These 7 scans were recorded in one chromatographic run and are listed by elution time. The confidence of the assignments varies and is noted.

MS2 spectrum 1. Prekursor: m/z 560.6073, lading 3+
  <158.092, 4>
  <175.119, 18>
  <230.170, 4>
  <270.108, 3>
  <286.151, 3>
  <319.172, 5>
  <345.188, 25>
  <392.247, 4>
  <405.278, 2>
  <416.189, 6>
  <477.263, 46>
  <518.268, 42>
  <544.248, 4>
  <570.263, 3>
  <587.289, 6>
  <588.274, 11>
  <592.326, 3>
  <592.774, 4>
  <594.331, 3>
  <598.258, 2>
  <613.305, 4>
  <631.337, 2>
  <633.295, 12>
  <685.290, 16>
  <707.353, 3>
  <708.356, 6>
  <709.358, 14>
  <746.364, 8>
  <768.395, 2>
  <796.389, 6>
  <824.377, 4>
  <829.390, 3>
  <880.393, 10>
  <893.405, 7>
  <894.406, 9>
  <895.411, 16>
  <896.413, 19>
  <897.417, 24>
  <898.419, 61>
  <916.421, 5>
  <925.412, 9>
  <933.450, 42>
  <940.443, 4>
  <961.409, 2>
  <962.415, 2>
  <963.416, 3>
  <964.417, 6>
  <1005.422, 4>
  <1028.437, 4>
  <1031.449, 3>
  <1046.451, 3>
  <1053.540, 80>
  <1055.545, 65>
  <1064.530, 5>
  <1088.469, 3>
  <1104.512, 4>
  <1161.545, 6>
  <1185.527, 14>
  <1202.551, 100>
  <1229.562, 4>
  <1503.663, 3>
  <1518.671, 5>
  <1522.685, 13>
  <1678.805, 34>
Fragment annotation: 158.09 [y1-17], 175.12 [y1], 270.11 [int. DPG], 286.15 [y2-17], 416.19 [int. DSGR], 477.26 [b2], 518.27 [y4], 544.25 [y10-18^2], 570.26 [int. PGDSGR], 592.77 [y11-18^2], 631.34 [b4], 633.30 [y5], 746.36 [b5], 829.39 [y7-17], 916.42 [y8-17], 933.45 [y8], 1031.45 [y9-17], 1088.47 [y10-17], 1161.55 [b9], 1185.53 [y11-17], 1202.55 [y11], 1678.81 [precursor]
Likeliest peptide: (tmtpro)-GDPGDSGRDSQQR as its M+1 isotope
Conf.: 0.99
Calculated mass: 1677.7991 Da
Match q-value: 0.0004
Species: Mus musculus
Order not fixed by the main ion series: G1-D2, P3-G4, S6-R8, S10-Q12

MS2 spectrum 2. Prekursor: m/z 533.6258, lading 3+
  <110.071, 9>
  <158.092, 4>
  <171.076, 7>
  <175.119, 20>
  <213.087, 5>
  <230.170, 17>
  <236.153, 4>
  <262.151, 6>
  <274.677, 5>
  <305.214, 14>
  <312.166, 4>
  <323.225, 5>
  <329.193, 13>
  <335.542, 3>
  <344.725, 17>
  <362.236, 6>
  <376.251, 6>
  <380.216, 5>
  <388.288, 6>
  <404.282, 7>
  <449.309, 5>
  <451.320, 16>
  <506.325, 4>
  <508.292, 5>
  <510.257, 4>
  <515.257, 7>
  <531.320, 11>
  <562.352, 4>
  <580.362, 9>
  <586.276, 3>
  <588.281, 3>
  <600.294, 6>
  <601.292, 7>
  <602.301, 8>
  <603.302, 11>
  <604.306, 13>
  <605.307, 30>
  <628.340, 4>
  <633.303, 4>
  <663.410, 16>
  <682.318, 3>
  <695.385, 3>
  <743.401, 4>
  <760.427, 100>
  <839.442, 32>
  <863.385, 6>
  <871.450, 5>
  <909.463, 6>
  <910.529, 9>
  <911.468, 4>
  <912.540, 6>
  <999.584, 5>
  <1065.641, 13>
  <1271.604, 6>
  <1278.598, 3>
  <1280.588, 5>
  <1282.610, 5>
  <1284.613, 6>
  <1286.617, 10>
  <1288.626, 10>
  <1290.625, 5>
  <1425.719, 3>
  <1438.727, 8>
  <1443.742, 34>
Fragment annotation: 274.68 [b2^2], 305.21 [intact tag], 451.32 [y1], 510.26 [b7^2], 531.32 [b2-17], 562.35 [y2-18], 580.36 [y2], 695.39 [y3], 743.40 [b4-17], 760.43 [b4], 839.44 [y5]
Likeliest peptide: (tmtpro)-SRPN(deam)SGDEK(tmtpro)
Conf.: 0.99
Calculated mass: 1597.8557 Da
Error: -0.1 ppm
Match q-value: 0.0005
Species: Mus musculus
Order not fixed by the main ion series: S1-R2, P3-N4, S5-G6

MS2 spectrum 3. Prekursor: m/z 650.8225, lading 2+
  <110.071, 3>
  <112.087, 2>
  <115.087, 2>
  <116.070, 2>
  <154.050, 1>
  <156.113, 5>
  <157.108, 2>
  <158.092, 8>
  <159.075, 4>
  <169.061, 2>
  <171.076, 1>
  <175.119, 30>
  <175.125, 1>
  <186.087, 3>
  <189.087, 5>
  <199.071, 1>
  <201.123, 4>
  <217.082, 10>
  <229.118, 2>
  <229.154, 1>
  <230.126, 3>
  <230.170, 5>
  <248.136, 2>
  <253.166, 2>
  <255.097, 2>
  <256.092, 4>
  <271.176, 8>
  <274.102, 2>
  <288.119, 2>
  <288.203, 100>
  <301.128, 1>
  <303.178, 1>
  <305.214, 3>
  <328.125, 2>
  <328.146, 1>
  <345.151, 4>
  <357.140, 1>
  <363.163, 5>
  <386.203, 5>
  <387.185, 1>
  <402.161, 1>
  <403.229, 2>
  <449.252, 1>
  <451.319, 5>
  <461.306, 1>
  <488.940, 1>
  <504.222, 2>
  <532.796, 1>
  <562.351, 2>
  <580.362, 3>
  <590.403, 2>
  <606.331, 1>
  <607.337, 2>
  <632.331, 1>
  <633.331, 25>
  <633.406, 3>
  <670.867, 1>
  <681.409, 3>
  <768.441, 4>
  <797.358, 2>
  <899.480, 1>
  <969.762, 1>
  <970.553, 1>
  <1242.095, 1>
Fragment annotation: 189.09 [a2], 199.07 [b2-18], 217.08 [b2], 288.12 [b3], 305.21 [intact tag], 402.16 [b4], 451.32 [y1], 562.35 [y2-18], 580.36 [y2], 681.41 [y3], 768.44 [y4], 899.48 [y5]
Likeliest peptide: SEANMSTEK(tmtpro)
Conf.: 0.90
Calculated mass: 1299.6301 Da
Error: +0.3 ppm
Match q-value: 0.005
Species: Mus musculus
Order not fixed by the main ion series: S1-E2

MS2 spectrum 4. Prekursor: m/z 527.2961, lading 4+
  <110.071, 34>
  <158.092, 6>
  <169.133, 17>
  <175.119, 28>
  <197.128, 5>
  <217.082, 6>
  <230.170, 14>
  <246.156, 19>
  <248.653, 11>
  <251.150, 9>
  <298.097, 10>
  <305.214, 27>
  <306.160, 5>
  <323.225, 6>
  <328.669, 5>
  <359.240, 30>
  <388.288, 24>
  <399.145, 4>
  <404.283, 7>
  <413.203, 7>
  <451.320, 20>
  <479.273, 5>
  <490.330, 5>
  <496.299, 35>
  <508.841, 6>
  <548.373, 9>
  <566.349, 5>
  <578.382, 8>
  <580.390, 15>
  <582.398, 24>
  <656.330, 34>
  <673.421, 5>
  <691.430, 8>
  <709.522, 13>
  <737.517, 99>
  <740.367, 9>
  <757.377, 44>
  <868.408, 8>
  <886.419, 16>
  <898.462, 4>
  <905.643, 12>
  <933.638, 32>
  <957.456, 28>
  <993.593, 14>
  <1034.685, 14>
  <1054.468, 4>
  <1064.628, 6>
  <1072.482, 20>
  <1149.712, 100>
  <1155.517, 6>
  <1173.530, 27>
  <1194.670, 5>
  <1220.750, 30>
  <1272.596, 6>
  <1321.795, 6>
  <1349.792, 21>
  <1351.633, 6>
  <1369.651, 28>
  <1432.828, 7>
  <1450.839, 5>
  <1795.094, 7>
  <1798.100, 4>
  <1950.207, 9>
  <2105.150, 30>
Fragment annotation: 110.07 [H immonium], 158.09 [y1-17], 169.13 [int. PV-28], 175.12 [y1], 197.13 [int. PV], 217.08 [int. TD], 246.16 [y2], 248.65 [y4^2], 251.15 [int. HL], 298.10 [int. C(cam)H], 305.21 [intact tag], 328.67 [y5^2], 359.24 [y3], 399.15 [int. TC(cam)H], 413.20 [int. PVTD], 479.27 [y4-17], 496.30 [y4], 508.84 [b4-18^2], 566.35 [b5-18^2], 656.33 [y5], 709.52 [a1], 737.52 [b1], 757.38 [y6], 868.41 [y7-18], 886.42 [y7], 905.64 [a3], 933.64 [b3], 957.46 [y8], 1034.69 [b4], 1054.47 [y9-18], 1072.48 [y9], 1149.71 [b5], 1155.52 [y10-18], 1173.53 [y10], 1220.75 [b6], 1272.60 [y11], 1321.80 [a7], 1349.79 [b7], 1351.63 [y12-18], 1369.65 [y12], 1432.83 [b8-18], 1450.84 [b8]
Likeliest peptide: (tmtpro)-K(tmtpro)PVTDAETC(cam)HLAR
Conf.: 0.75

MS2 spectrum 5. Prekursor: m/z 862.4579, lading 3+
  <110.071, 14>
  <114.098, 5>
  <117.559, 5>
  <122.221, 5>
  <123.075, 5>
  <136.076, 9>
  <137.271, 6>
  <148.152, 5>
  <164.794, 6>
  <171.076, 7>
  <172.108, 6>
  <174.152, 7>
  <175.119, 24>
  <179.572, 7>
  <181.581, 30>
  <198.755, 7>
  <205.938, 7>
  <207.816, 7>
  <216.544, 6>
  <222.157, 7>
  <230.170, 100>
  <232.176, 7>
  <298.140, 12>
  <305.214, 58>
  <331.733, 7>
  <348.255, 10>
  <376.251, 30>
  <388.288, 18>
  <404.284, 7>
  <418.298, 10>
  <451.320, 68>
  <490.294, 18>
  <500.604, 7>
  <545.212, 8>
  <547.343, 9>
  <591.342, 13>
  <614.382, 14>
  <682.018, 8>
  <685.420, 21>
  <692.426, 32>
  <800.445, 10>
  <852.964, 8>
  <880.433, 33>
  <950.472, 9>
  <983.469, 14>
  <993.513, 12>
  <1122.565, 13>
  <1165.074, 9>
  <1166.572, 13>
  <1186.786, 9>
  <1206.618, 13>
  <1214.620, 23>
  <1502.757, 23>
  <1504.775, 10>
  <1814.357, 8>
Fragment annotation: 136.08 [Y immonium], 305.21 [intact tag], 348.26 [a1], 376.25 [b1], 451.32 [y1], 490.29 [b2], 591.34 [b3], 614.38 [y2], 685.42 [y3], 800.45 [y4], 852.96 [y9^2], 880.43 [b6], 950.47 [b12^2], 993.51 [b7], 1122.57 [b8]
Likeliest peptide: (tmtpro)-ANTSSDLEK(tmtpro)DDDAYK(tmtpro) as its M+1 isotope
Conf.: 0.99
Calculated mass: 2583.3486 Da
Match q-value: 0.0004
Species: Mus musculus
Order not fixed by the main ion series: S4-D6, K9-D11

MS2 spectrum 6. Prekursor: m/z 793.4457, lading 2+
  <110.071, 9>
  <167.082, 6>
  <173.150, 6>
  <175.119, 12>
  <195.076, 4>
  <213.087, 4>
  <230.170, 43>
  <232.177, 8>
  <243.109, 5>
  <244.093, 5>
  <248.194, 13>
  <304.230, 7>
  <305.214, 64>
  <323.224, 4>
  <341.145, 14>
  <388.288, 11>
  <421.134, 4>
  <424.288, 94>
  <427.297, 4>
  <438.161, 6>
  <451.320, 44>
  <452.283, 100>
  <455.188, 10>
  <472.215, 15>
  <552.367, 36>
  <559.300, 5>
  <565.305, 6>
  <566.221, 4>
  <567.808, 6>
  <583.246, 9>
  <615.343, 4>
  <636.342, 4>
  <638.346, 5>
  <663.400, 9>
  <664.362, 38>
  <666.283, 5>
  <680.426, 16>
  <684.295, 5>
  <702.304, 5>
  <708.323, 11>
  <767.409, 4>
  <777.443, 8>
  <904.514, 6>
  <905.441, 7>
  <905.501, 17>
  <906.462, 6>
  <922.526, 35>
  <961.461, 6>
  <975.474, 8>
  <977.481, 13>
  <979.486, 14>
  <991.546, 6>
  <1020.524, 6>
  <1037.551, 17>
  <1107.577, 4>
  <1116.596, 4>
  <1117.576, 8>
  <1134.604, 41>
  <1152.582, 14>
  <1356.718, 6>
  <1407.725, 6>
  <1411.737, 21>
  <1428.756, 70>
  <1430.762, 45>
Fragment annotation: 213.09 [int. PN(deam)], 243.11 [int. QN], 244.09 [int. N(deam)Q], 305.21 [intact tag], 341.15 [int. PN(deam)Q], 424.29 [a1], 451.32 [y1], 452.28 [b1], 455.19 [int. PN(deam)QN], 472.22 [int. QNQT], 552.37 [y2], 567.81 [y7^2], 583.25 [int. PN(deam)QNQ], 663.40 [y3-17], 664.36 [b3], 680.43 [y3], 684.30 [int. PN(deam)QNQT], 777.44 [y4-17], 904.51 [y5-18], 905.50 [y5-17], 906.46 [b5], 922.53 [y5], 1020.52 [y6-17], 1037.55 [y6], 1116.60 [y7-18], 1134.60 [y7]
Likeliest peptide: (tmtpro)-FPN(deam)QNQTK(tmtpro)
Conf.: 0.99
Calculated mass: 1584.8757 Da
Error: +0.7 ppm
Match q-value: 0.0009
Species: Mus musculus
Order not fixed by the main ion series: Q4-N5

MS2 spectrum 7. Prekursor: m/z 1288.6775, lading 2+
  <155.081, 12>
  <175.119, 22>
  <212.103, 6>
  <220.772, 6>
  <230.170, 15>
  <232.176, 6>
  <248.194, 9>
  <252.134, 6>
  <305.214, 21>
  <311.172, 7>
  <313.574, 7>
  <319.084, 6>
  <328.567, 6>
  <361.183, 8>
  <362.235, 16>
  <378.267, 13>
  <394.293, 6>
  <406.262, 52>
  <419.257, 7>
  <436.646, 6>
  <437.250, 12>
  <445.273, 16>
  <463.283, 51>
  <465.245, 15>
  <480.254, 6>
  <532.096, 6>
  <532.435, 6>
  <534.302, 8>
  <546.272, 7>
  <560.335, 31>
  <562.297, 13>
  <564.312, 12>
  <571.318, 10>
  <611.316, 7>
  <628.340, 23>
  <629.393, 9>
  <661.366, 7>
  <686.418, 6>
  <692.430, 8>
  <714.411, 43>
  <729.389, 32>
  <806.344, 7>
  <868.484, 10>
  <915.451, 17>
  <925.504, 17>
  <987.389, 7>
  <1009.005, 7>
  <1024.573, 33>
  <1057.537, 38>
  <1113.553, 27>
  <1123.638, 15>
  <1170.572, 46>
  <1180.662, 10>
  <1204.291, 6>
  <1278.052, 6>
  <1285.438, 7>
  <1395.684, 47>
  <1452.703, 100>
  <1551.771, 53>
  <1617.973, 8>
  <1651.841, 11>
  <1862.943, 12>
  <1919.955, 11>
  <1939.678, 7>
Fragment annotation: 155.08 [int. GP], 175.12 [y1], 212.10 [int. GPG], 252.13 [int. GPP], 305.21 [intact tag], 311.17 [int. PGGV], 361.18 [y3], 378.27 [a1], 406.26 [b1], 445.27 [b2-18], 463.28 [b2], 465.25 [int. PGPGGV], 560.34 [b3], 571.32 [y5], 611.32 [y6-17], 628.34 [y6], 686.42 [a5], 714.41 [b5], 729.39 [y7], 868.48 [b7], 915.45 [y9], 925.50 [b8], 1024.57 [b9], 1113.55 [y11], 1123.64 [b10], 1170.57 [y12], 1180.66 [b11], 1395.68 [y14], 1452.70 [y15], 1551.77 [y16]
Likeliest peptide: (tmtpro)-TGPPGPGGVVGPQGPTGETGPIGER as its M+1 isotope
Conf.: 0.99
Calculated mass: 2574.3363 Da
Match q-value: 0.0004
Species: Mus musculus
Order not fixed by the main ion series: P4-G5, P6-G7, P12-Q13, P15-T16, G17-E18, P21-I22, G23-E24

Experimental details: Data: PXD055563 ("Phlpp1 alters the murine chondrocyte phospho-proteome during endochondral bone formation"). The sample comes from Mus musculus. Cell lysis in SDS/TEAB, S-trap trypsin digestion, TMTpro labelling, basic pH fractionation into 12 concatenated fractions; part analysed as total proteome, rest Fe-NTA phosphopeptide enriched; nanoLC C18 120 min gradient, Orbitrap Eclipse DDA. Enzymatic digestion was performed using trypsin.